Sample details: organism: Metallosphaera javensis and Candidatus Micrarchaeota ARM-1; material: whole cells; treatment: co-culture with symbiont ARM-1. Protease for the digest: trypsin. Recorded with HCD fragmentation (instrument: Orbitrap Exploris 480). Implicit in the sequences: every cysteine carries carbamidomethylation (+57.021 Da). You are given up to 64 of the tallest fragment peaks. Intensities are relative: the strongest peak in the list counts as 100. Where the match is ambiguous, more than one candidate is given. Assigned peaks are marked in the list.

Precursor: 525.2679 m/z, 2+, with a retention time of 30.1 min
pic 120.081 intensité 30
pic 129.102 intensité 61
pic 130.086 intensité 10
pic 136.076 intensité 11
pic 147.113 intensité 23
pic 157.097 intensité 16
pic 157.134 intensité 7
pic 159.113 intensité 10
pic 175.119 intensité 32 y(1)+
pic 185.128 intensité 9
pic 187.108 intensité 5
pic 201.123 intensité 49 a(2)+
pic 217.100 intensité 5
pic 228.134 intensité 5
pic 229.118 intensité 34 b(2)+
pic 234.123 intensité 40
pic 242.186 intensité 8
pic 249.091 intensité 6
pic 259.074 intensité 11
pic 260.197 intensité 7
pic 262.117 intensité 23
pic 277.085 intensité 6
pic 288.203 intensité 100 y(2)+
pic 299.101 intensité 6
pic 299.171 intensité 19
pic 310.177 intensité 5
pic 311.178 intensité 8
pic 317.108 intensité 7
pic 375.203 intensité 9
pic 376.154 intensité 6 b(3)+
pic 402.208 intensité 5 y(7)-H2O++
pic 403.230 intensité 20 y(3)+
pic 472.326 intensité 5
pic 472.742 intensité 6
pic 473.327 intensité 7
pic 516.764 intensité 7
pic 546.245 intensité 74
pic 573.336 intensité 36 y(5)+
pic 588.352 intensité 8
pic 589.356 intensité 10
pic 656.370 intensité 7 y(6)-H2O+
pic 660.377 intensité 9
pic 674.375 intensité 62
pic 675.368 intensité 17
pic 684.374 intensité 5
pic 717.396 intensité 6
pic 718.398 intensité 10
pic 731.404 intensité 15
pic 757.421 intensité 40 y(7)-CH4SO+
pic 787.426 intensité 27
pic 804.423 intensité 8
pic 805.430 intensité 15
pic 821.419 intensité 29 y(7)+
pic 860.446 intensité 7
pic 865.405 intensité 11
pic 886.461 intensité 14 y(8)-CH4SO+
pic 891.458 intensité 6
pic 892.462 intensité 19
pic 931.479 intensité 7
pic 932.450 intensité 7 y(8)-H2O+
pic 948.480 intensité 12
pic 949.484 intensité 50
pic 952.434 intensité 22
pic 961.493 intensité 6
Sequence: VEM(ox)TGIDIR (99%)
Mods: oxidation on M3
Elemental formula: C43H76N12O16S
Theoretical neutral mass: 1048.5223 Da
Precursor mass error: -1.0 ppm
Intensity explained: 33%
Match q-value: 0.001
Observed mass: 1048.521 Da
Order not shown by the fragments: V1-E2, G5-I6